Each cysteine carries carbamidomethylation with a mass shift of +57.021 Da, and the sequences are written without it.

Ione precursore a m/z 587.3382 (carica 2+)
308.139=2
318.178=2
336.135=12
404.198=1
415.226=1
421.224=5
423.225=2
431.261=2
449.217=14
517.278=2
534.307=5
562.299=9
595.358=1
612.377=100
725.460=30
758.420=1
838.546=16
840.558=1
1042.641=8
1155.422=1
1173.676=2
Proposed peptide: MGFLIPVIQR, high
Modifications: none | Molecular formula: C55H92N14O12S | Monoisotopic mass: 1172.6740 Da | Precursor error: -10.3 ppm | Matched intensity: 92% | Bond coverage: 4 of 9 | Observed mass: 1172.662 Da | Specificity: one end was not made by the enzyme
What each peak is: {"y5": 612.38, "y6": 725.46, "y7": 838.55, "b4": 449.22, "b3": 336.14, "b5": 562.30, "a5": 534.31, "a4": 421.22, "p": 1173.68, "a3": 308.14, "GFL internal": 318.18, "GFLI internal": 431.26, "b7": 758.42}

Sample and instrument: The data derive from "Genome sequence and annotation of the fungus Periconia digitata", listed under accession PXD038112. The sample was sourced from Periconia digitata. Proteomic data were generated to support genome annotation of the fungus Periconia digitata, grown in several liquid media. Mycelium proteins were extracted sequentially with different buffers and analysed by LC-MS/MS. The sample: strain: Y3 (CNCM I-4278); material: mycelium. Proteolysis: trypsin. The spectra were recorded on timsTOF Pro.